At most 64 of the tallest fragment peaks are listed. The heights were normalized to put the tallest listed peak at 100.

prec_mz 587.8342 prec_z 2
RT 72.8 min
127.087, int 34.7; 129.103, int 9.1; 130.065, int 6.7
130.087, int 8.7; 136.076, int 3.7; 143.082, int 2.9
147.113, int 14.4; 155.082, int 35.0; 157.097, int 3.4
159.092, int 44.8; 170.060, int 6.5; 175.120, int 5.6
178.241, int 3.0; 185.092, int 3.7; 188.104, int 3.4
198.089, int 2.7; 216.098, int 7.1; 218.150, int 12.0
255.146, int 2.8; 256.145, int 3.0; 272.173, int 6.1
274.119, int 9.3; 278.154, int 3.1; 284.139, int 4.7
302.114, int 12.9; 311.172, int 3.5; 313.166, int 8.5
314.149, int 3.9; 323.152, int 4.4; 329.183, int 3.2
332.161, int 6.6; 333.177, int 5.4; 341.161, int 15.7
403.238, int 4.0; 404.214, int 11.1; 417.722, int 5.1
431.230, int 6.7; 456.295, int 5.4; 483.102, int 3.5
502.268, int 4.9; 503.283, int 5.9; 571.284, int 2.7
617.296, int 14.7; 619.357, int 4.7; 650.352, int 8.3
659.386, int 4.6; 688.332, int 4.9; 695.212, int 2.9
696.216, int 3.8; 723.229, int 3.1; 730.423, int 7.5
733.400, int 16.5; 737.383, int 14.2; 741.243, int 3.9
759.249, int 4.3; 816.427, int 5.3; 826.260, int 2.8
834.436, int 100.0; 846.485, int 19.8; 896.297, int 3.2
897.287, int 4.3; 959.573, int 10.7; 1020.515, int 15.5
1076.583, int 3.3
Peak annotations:
m/z 136.08: imm. Y
m/z 175.12: y1
m/z 188.10: a2
m/z 198.09: b2-H2O
m/z 216.10: b2
m/z 255.15: y2-NH3
m/z 272.17: y2
m/z 311.17: b3-H2O
m/z 329.18: b3
m/z 456.30: y4
m/z 619.36: y5
m/z 733.40: y6
m/z 846.49: y7
m/z 959.57: y8
Candidate: NTLLNYALPR, 0.99
PTMs: none | Chemical formula: C53H87N15O15 | Calculated monoisotopic mass: 1173.6506 Da | Mass error: +2.8 ppm | Cleavages seen: 7 of 9 | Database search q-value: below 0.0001 | Precursor neutral mass: 1173.654 Da
Further peaks fit a co-eluting peptide: GPWPSFVADAK [z=2] - y1 147.11, b2 155.08, y2 218.15, y3 333.18, b3 341.16, y4 404.21, y5 503.28, y6 650.35, y7 737.38, y8 834.44, y9 1020.52

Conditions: Taxon: Moorella thermoacetica ATCC 39073. Sample conditions: strain: ATCC 39073. The peptides come from proteins digested with trypsin. The fragmentation method was HCD, and the measurements were made on Orbitrap Fusion Lumos.